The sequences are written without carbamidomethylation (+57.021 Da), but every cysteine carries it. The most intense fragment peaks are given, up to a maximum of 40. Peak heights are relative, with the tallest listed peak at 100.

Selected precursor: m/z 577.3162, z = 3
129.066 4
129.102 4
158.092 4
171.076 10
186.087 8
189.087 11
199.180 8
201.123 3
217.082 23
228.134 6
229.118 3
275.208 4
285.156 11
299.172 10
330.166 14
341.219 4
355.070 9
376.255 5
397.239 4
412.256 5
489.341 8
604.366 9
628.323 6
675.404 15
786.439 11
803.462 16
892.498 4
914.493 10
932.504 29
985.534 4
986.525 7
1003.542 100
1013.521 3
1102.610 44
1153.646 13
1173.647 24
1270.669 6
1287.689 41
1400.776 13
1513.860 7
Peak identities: [(275.208, "y2 +KK"), (376.255, "y3 +T"), (489.341, "y4 +L"), (604.366, "y5 +D"), (675.404, "y6 +A"), (803.462, "y7 +Q"), (932.504, "y8 +E"), (1003.542, "y9 +A"), (1102.610, "y10 +V"), (1173.647, "y11 +A"), (1287.689, "y12 +N"), (1400.776, "y13 +I"), (1513.860, "y14 +L"), (217.082, "b2 +TD"), (330.166, "b3 +L"), (129.102, "y1-H2O"), (786.439, "y7-NH3"), (914.493, "y8-H2O"), (985.534, "y9-H2O"), (986.525, "y9-NH3"), (1270.669, "y12-NH3"), (189.087, "a2"), (158.092, "internal-NA-CO"), (186.087, "internal-NA"), (201.123, "internal-DL-CO"), (228.134, "internal-IN"), (229.118, "internal-DL"), (285.156, "internal-NAV"), (299.172, "internal-INA"), (341.219, "internal-LIN"), (412.256, "internal-LINA")]
Call: TDLINAVAEQADLTKK (prob. 0.99)
Mods: none | Molecular formula: C74H128N20O27 | Taxon: Staphylococcus aureus | Measured neutral mass: 1728.927 Da | Residues the ladder does not order: T1-D2

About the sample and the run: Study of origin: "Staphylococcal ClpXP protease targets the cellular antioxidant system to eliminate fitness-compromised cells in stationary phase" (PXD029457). Species: Staphylococcus aureus. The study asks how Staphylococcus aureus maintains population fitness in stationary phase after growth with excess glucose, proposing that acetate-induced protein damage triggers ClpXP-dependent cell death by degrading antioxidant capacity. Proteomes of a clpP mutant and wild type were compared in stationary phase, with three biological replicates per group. The enzyme used for digestion was trypsin. Run on Orbitrap Fusion Lumos.